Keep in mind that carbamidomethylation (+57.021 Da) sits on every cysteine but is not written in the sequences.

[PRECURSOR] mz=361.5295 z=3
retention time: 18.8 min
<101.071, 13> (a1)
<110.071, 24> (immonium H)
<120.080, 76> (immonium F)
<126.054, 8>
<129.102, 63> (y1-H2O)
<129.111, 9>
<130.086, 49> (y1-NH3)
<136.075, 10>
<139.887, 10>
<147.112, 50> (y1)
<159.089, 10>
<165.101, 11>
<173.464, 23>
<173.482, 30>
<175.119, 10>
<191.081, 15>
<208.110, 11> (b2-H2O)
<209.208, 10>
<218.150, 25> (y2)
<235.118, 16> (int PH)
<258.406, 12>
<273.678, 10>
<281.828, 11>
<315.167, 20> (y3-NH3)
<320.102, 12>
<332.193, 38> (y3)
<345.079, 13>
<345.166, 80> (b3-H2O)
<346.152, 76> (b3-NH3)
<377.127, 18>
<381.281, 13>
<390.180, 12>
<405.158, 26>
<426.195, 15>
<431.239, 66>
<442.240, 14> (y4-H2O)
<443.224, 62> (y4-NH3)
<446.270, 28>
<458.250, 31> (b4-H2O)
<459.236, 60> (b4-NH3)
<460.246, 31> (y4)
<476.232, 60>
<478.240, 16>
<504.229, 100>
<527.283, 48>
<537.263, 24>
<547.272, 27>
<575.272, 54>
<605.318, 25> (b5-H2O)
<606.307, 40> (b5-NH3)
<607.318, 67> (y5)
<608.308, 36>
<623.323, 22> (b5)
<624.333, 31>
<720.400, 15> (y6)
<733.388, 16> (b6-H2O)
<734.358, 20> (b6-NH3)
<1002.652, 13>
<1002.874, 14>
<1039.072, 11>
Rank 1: QPHIFQNAK, 99%
Modified residues: none | Chemical formula: C49H75N15O13 | Calculated monoisotopic mass: 1081.5669 Da | Residues whose order the peaks leave open: Q1-H3

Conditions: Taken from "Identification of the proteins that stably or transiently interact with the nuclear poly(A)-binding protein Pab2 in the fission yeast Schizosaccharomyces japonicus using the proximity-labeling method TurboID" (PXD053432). Sample origin: Schizosaccharomyces japonicus. Experimental condition: material: vegetative cells; genotype: Pab2-TurboID fusion; treatment: bait: Pab2-TurboID proximity labeling; extract: streptavidin enrichment of biotinylated proteins. The protease used was trypsin. MS instrument: Orbitrap Fusion | fragmentation: HCD.